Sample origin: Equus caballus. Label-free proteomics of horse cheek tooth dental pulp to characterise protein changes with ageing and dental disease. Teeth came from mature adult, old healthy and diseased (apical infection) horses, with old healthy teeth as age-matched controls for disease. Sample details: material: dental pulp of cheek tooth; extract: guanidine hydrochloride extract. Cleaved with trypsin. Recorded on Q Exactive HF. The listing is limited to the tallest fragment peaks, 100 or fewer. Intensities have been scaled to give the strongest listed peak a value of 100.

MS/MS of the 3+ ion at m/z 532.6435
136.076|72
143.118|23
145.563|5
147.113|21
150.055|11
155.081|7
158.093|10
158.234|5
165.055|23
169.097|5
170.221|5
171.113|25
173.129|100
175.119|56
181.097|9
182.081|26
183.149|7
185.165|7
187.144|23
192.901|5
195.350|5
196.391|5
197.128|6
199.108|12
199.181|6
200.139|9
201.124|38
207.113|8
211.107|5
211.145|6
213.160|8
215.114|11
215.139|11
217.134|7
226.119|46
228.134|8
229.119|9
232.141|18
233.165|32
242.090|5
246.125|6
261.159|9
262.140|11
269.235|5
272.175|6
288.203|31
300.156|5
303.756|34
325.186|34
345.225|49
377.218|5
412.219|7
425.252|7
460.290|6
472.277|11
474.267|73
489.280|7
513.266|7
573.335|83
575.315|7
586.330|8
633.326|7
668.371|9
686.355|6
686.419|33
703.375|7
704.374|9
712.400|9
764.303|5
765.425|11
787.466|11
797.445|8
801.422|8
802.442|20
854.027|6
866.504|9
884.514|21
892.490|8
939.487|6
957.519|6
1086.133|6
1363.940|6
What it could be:
1. KAPQVSTPTLVEIGR [very strong]
Calculated monoisotopic mass: 1594.9043 Da; Precursor mass error: +2.8 ppm; Intensity explained: 35%; Species: Equus caballus; Precursor neutral mass: 1594.909 Da
Fragment annotation:
y1-NH3: 158.093
y1: 175.119
b2: 200.139
y2-NH3: 215.114
y2: 232.141
int TPT: 300.156
int PQV: 325.186
y3: 345.225
int PQVS: 412.219
b4: 425.252
y4: 474.267
int PQVST: 513.266
y5: 573.335
y6: 686.419
b7: 712.400
y7: 787.466
y8-H2O: 866.504
y8: 884.514
b9-H2O: 892.490